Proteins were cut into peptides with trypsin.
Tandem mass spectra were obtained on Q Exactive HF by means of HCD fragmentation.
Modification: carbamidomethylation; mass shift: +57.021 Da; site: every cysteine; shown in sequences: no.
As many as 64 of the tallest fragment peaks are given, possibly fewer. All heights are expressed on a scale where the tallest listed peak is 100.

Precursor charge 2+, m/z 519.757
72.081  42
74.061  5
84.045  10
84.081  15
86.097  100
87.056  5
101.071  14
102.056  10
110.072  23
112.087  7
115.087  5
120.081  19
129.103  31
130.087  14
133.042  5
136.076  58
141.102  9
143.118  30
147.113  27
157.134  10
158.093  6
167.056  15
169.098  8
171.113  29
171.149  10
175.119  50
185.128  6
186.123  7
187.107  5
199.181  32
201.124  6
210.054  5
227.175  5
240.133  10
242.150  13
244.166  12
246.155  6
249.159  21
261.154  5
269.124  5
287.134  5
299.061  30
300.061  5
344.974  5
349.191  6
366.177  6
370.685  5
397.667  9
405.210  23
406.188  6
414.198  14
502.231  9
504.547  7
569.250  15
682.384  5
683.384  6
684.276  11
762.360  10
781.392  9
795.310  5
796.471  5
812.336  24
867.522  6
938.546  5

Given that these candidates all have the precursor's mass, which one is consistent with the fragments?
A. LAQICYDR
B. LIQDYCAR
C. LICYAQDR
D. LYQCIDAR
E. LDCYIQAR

LIQDYCAR, option B. Matched b and y ion counts: 2 for A, 7 for B, 3 for C, 4 for D and 2 for E.

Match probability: 99%
Peak annotations: 84.045: imm(Q-NH3); 86.097: imm(L/I); 101.071: imm(Q); 112.087: imm(R-NH3); 133.042: imm(C(cam)); 136.076: imm(Y); 158.093: y1-NH3; 175.119: y1; 199.181: a2; 227.175: b2; 246.155: y2; 397.667: y6-H2O++; 406.188: y3; 569.250: y4; 684.276: y5; 795.310: y6-NH3; 812.336: y6